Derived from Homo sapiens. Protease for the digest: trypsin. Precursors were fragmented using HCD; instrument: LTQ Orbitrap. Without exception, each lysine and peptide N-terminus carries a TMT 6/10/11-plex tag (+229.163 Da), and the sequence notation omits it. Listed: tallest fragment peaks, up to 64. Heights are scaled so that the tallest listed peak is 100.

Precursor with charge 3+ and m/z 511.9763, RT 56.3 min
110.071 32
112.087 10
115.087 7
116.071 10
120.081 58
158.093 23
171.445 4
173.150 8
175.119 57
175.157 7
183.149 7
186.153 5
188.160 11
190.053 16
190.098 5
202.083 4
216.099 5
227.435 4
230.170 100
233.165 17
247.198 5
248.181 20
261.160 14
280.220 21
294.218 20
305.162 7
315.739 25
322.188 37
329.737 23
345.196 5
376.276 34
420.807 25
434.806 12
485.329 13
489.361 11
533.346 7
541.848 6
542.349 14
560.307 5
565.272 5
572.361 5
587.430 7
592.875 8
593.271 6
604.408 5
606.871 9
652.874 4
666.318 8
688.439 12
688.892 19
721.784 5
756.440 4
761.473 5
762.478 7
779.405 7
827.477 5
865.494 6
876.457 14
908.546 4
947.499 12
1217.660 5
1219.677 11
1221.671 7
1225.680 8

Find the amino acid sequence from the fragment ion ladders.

The precursor's neutral mass is 1532.907 Da, given m/z 511.9763 and charge 3+.

The y-ion series, read from the C-terminus, with a start of 19.018 (water plus a proton):
y1 175.119: +156.101 = R
y2 322.188: +147.069 = F
y4 565.272: +243.084 = perhaps D + Q, or E + N, or G + W (order unknown)
y5 666.318: +101.046 = T
y6 779.405: +113.087 = L/I
y7 876.457: +97.052 = P
y8 947.499: +71.042 = A
Remainder from the last y ion to MH+: 586.42 = K(+229.16) with the terminal +229.16

These steps get as far as KAPLT[243.084 Da]FR, leaving the gaps open. Read L as L or I.

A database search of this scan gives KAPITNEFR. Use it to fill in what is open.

- NE: calculated 243.086, observed 243.084
Total: 1532.908 Da calculated, 1532.907 Da from the precursor.

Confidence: 0.99
Explained peaks: {"112.087": "imm. R-NH3", "120.081": "imm. F", "158.093": "y1-NH3", "175.119": "y1", "230.170": "tag ion", "294.218": "b1 2+", "305.162": "y2-NH3", "322.188": "y2", "329.737": "b2 2+", "434.806": "b4 2+", "485.329": "b5 2+", "533.346": "b6-H2O 2+", "542.349": "b6 2+", "565.272": "y4", "587.430": "b1", "606.871": "b7 2+", "666.318": "y5", "779.405": "y6", "876.457": "y7", "947.499": "y8"}